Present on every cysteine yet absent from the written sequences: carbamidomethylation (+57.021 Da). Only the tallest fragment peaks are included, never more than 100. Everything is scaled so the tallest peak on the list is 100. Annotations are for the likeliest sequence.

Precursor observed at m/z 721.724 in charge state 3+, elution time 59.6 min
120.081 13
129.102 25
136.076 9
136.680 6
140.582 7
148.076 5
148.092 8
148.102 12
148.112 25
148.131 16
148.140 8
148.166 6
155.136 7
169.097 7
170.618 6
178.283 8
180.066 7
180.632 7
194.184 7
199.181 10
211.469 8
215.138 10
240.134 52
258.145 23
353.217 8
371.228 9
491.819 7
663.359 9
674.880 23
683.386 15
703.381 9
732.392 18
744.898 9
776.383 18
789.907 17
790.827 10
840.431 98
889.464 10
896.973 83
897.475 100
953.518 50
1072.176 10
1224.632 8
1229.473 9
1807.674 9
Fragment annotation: 120.081 = immonium F | 129.102 = y1-H2O | 215.138 = LT internal | 240.134 = b3-H2O | 258.145 = b3 | 353.217 = b4-H2O | 371.228 = b4 | 674.880 = y11^2 | 732.392 = y12^2 | 789.907 = y13^2 | 840.431 = y14^2 | 896.973 = y15^2 | 897.475 = y15^2 M+1 | 953.518 = y16^2
Peptide: GSLLLTDDAREVFQMALRK
Est. probability: 90%
Molecular formula: C94H159N27O29S
Protein match: Spermidine/putrescine-binding periplasmic protein (potD, P0AFK9)
Location: 161-179
Taxon: Escherichia coli
Observed mass: 2162.150 Da
Order taken from the database: G1-L3, A9-K19

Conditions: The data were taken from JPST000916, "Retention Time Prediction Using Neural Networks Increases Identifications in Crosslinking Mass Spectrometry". The biological source of the sample is Escherichia coli. Sample conditions: material: Fanconi anaemia monoubiquitin ligase complex; extract: SCX fractionation; fraction: SCX 25 to 28. Protease used: trypsin. Acquired on Q Exactive.